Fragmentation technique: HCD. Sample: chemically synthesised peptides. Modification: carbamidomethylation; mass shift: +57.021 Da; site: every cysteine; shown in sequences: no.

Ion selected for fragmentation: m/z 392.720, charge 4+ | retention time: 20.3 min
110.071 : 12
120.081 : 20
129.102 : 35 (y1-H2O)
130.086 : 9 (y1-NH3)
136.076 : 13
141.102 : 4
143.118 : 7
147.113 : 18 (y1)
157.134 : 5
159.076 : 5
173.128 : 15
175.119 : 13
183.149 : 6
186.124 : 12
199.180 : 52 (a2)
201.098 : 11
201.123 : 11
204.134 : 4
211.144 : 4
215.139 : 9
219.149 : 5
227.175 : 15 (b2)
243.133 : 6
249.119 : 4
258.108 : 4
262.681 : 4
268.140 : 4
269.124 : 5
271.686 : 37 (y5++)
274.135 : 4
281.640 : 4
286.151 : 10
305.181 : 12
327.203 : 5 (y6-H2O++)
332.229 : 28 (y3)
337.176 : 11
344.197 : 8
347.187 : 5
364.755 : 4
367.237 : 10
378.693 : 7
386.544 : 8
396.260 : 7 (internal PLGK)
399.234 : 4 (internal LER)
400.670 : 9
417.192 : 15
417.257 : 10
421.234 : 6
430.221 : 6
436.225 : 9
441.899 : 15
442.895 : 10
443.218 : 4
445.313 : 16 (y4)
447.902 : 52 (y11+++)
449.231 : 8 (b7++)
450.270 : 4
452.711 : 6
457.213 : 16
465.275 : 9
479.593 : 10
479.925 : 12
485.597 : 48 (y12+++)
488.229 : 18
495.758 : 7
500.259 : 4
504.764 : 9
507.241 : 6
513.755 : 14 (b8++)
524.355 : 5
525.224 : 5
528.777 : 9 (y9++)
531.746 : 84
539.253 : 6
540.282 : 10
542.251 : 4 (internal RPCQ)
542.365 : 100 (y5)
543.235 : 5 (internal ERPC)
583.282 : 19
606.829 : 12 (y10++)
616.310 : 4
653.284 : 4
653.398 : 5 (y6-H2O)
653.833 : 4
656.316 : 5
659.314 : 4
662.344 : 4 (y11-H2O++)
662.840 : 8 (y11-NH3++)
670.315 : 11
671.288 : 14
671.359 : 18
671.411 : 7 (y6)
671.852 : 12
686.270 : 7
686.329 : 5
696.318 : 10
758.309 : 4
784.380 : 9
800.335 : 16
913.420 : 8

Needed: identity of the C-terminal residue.
K = lysine.

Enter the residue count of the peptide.
The peptide has 13 residues.

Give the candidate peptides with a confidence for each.
LLERPCQEPLGKK 0.99